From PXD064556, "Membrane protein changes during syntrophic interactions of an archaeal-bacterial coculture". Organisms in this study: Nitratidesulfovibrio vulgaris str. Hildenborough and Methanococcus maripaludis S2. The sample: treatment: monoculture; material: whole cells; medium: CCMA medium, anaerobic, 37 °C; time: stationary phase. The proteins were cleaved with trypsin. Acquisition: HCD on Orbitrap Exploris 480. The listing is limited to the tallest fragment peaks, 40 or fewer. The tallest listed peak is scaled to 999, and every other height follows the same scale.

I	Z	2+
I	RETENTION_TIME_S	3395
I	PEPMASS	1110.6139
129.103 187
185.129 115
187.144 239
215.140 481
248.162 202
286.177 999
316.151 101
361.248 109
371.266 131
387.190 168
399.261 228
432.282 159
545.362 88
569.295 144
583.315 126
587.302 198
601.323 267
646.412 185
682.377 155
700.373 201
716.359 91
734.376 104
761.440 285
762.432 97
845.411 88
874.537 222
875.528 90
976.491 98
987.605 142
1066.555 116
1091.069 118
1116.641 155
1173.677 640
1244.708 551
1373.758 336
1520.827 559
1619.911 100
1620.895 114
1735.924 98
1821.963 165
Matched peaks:
y2 +TK	248.162
y3 +I	361.248
y4 +A	432.282
y5 +L	545.362
y6 +T	646.412
y7 +D	761.440
y8 +I	874.537
y9 +I	987.605
y10 +E	1116.641
y11 +G	1173.677
y12 +A	1244.708
y13 +E	1373.758
y14 +F	1520.827
y15 +V	1619.911
y17 +SD	1821.963
b2 +TL	215.140
b3 +A	286.177
b4 +I	399.261
b6 +SD	601.323
b9 +VFE	976.491
y1-H2O	129.103
b6-H2O	583.315
b7-H2O	682.377
a2	187.144
a4	371.266
int. LA	185.129
int. ISD	316.151
int. AISD	387.190
Best candidate: TLAISDVFEAGEIIDTLAITK - almost certain, 99%
Mods: none
Monoisotopic mass: 2219.1937 Da
Explained intensity: 83%
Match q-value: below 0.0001
From protein: Large ribosomal subunit protein uL3 (rpl3, Q6LX10)
Taxon: Methanococcus maripaludis
Residues whose order the peaks leave open: T1-L2, S5-D6, T20-K21